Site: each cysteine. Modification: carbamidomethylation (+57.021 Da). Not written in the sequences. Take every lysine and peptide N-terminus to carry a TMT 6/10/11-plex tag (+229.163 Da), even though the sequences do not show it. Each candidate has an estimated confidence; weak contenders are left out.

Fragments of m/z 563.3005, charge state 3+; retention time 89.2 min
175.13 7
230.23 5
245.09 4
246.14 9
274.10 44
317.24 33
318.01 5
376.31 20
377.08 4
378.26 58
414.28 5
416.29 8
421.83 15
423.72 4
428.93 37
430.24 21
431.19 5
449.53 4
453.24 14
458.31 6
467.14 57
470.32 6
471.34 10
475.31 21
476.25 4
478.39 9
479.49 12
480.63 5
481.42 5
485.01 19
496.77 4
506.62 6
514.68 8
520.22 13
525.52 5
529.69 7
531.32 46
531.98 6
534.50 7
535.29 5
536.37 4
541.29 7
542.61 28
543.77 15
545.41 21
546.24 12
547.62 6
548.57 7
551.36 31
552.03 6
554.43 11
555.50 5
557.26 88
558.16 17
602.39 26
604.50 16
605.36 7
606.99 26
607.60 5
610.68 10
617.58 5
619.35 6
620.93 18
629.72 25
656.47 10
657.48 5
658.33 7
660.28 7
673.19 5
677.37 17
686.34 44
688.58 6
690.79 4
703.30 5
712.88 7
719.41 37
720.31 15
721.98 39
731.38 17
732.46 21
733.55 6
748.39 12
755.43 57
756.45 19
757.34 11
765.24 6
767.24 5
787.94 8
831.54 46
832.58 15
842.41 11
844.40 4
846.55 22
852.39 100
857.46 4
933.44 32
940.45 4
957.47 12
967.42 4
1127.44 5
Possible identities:
1. AIGMEDSPDLLAAR - near certain
PTMs: only the fixed ones; Theoretical neutral mass: 1686.8814 Da; Precursor error: -1.0 ppm; Matched intensity: 42%; Bonds covered: 11 of 13; Protein: Asparagine synthetase [glutamine-hydrolyzing] (ASNS, P08243); Species: Homo sapiens; Order not shown by the fragments: A1-I2, D9-L10
Interpreted peaks:
m/z 557.26: parent-H2O+++
m/z 378.26: y7++
m/z 755.43: y7+
m/z 467.14: b7++
m/z 686.34: b11++
m/z 721.98: b12++
m/z 317.24: y3+
m/z 933.44: b7+
m/z 602.39: b4+
m/z 846.55: b6+
m/z 430.24: y4+
m/z 756.45: y7+ iso1
m/z 620.93: b10-H2O++
m/z 677.37: b11-H2O++
m/z 731.38: b5+
m/z 421.83: y8++
m/z 453.24: b3-H2O+
m/z 479.49: y9++
m/z 957.47: y9+
m/z 748.39: b13-H2O++
m/z 842.41: y8+
m/z 471.34: b3+
m/z 246.14: y2+
m/z 658.33: y6+
m/z 712.88: b12-H2O++
m/z 175.13: y1+
m/z 414.28: b2+
m/z 431.19: y4+ iso1
m/z 940.45: y9-NH3+

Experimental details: Sampled organism(s): Homo sapiens. Experimental condition: fraction: 18. The protein sample was treated with trypsin for digestion. Instrument: Orbitrap Fusion Lumos; fragmentation: CID. MS2 resolution: low (0.5 m/z tolerance).